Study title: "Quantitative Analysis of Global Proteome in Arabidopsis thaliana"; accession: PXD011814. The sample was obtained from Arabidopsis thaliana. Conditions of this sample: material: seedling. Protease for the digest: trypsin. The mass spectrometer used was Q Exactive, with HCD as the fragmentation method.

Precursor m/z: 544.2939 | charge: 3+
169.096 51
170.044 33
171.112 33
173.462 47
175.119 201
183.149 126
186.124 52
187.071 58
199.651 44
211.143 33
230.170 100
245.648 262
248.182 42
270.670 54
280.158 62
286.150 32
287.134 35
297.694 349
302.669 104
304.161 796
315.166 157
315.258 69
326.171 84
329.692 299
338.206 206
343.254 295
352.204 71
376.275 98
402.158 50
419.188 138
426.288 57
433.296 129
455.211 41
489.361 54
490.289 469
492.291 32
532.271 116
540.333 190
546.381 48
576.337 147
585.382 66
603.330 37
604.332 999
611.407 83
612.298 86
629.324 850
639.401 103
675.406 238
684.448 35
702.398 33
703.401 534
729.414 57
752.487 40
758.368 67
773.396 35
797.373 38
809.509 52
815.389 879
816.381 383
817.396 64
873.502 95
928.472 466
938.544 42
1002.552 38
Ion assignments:
ion	m/z
y1 +R	175.12
y2 +E	304.16
y3 +D	419.19
y4 +I	532.27
y5 +P	629.32
y5++	315.17
y6 +E	758.37
y7 +G	815.39
y8 +L	928.47
b1 +(+229.16)-I	343.25
b2 +M(+15.99)	490.29
b3 +N	604.33
b4 +V	703.40
b6 +LG	873.50
b7 +E	1002.55
y2-H2O	286.15
y2-NH3	287.13
y3-NH3	402.16
y5-NH3	612.30
y7-H2O	797.37
b2-CH4SO	426.29
b3-CH4SO	540.33
b4-CH4SO	639.40
b5-CH4SO	752.49
b6-CH4SO	809.51
b7-CH4SO	938.54
a1	315.26
a3	576.34
a4	675.41
LG internal	171.11
PI-CO internal	183.15
GE internal	187.07
PI internal	211.14
PID internal	326.17
EPID internal	455.21
tag ion	230.17
Plausible peptides:
1) (+229.16)-IM(+15.99)NVLGEPIDER 99%
PTMs: a TMT 6/10/11-plex tag on the N-terminus and oxidation on M2 | Theoretical neutral mass: 1629.8599 Da | Precursor error: -0.0 ppm | Bonds covered: 11 of 11 | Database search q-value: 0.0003 | Measured neutral mass: 1629.860 Da | Order taken from the database: none